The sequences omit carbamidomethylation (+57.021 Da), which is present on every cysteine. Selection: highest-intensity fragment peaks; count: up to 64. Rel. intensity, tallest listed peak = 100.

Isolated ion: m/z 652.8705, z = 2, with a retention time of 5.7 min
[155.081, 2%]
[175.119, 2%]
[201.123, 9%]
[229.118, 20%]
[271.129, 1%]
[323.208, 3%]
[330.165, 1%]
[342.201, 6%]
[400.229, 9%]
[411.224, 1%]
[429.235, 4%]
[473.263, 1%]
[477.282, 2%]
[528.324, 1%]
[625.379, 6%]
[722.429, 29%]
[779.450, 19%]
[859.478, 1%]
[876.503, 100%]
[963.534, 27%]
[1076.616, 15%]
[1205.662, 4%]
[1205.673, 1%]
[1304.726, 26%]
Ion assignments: 155.081 -> int PG, 175.119 -> y1, 201.123 -> a2, 229.118 -> b2, 323.208 -> int PPK, 330.165 -> int ELS, 342.201 -> b3, 400.229 -> y4, 411.224 -> b4-H2O, 429.235 -> b4, 473.263 -> y10-H2O 2+, 477.282 -> int PGPPK, 528.324 -> y5, 625.379 -> y6, 722.429 -> y7, 779.450 -> y8, 859.478 -> y9-NH3, 876.503 -> y9, 963.534 -> y10, 1076.616 -> y11, 1205.662 -> y12, 1304.726 -> prec
First choice: VELSPGPPKPAGR
Chance of being right: 99%
Close rivals: none in contention
Modifications: none
Explained intensity: 99%
Bonds covered: 10 of 12
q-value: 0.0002
Stretches of unproven order: P10-G12

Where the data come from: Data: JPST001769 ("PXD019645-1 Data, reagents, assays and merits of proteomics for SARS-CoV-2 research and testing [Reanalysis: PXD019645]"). The protease here was trypsin. Spectrometer: Orbitrap Fusion Lumos.